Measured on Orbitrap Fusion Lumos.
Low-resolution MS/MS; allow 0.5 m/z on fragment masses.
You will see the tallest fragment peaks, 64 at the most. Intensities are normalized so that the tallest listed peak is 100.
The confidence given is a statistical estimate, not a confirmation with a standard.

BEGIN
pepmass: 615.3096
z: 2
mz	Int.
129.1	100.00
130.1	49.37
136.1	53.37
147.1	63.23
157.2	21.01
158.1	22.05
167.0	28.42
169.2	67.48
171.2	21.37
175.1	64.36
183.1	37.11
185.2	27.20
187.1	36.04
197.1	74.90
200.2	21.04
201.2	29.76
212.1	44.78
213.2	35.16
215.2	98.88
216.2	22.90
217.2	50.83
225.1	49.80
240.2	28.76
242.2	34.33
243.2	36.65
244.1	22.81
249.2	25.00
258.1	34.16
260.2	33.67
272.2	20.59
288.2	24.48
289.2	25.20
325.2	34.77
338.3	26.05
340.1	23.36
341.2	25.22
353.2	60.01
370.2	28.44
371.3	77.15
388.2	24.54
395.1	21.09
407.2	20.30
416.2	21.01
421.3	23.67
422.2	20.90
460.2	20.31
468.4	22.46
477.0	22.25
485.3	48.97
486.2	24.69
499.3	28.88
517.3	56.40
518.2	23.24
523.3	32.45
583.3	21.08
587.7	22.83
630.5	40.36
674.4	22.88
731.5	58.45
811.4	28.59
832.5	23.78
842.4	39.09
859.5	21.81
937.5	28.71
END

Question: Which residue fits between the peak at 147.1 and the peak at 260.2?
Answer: Observed 113.1, residue mass 113.1, matched to leucine or isoleucine (L/I).

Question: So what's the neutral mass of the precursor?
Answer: The neutral mass is 1228.605 Da, from (m/z − 1.00728) × 2.

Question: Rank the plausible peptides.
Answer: [Gln->pyro-Glu]-QIYENNPQLK [very high]

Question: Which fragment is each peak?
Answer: 129.1: y1-H2O, 136.1: Y immonium, 147.1: y1, 197.1: a2, 225.1: b2, 242.2: y2-H2O, 260.2: y2, 370.2: b3-H2O or y3-H2O, 388.2: b3 or y3, 485.3: y4, 499.3: b4-H2O, 517.3: b4, 518.2: b4 M+1, 842.4: y7

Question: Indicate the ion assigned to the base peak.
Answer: m/z 129.1, ion y1-H2O, the last residue (K), charge 1+ after loss of water.